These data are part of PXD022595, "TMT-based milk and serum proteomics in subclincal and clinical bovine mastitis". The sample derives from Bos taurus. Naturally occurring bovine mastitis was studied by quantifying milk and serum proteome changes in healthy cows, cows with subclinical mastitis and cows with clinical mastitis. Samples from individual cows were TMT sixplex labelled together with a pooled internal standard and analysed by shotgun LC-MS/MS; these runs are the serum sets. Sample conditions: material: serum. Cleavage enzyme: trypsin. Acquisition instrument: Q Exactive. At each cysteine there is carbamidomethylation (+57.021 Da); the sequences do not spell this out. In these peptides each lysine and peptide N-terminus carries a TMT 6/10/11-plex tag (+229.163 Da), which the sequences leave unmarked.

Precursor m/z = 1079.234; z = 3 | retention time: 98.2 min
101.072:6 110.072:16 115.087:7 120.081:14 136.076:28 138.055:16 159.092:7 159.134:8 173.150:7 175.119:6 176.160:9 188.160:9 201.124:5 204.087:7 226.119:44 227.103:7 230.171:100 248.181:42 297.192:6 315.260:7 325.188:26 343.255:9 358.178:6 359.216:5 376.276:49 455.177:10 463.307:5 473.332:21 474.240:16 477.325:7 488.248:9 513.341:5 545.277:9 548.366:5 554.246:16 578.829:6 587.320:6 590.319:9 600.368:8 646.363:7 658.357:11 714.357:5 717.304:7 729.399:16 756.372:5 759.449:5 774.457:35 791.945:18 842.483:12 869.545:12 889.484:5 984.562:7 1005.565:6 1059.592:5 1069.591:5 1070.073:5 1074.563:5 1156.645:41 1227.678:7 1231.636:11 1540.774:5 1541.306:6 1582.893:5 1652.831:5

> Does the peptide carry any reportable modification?
No, nothing to report.

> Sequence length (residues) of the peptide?
23 residues long.

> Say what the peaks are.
{"F immonium": 120.08, "Y immonium": 136.08, "intact tag": 230.17, "b1+": 359.22, "y1+": 376.28, "b2+": 474.24, "b3+": 545.28, "y3+": 548.37, "b4+": 658.36, "b5+": 729.40, "y5+": 774.46, "b6+": 842.48, "y6+": 889.48, "b18++": 1231.64, "b12+": 1540.77}

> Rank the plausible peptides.
EDALALYTSEAFSTNFKDPETAK, almost certain

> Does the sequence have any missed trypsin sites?
Count: 1. Location: after K17.

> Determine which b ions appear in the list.
b1, b2, b3, b4, b5, b6, b12 and b18.

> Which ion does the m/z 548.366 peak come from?
Ion: y3+. m/z: 548.366. Corresponds to the last 3 residues (TAK), charge 1+.

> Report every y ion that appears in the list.
y1, y3, y5 and y6.